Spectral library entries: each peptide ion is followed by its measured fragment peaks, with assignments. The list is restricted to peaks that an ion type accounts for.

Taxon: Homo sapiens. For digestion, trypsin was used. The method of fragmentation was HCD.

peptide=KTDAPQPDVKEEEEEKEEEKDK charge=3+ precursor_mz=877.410
1108.016=100 <y18^2+>
995.464=71 <y16^2+>
416.215=70 <b4>
1251.564=60 <y21^2+>
853.411=60 <b8>
871.402=57 <precursor-H2O^3+>
641.321=50 <b6>
905.438=43 <y7>
262.139=41 <y2>
345.176=40 <b3>
1143.516=39 <y19^2+>
777.352=38 <y6>
952.466=35 <b9>
519.273=32 <y4>
889.406=32 <y14^2+>
1201.030=27 <y20^2+>
1163.525=27 <y9>
390.235=16 <y3>
1550.651=16 <y12>
1533.636=16 <y12-NH3>
854.399=16 <b15-H2O^2+>
230.150=15 <b2>
Assignment confidence: firm, 99%

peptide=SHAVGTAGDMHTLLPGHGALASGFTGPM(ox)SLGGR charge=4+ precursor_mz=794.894
225.098=100 <b2>
790.389=86 <y8>
296.135=53 <b3>
604.294=48 <b19^3+>
1182.559=43 <y12>
790.640=41 <precursor-NH3^4+>
891.437=41 <y9>
665.668=36 <b21^3+>
984.822=34 <y31^3+>
641.989=33 <b20^3+>
110.072=32 <imm(H)>
1095.527=31 <y11>
893.440=31 <y19^2+>
733.367=29 <y7>
1253.596=26 <y13>
639.799=20 <b13^2+>
395.204=20 <b4>
580.949=19 <b18^3+ iso1>
694.678=16 <b22^3+>
289.163=15 <y3>
580.615=15 <b18^3+>
696.342=14 <b14^2+>
1038.506=14 <y10>
1118.560=14 <y12-CH4SO>
928.117=14 <y29^3+>
120.081=13 <imm(F)>
1057.047=13 <y22^2+>
367.187=13 <y7^2+>
713.686=13 <b23^3+>
532.734=12 <b11^2+>
630.794=12 <b13-H2O^2+>
1070.021=12 <b23^2+>
Assignment confidence: firm, 99%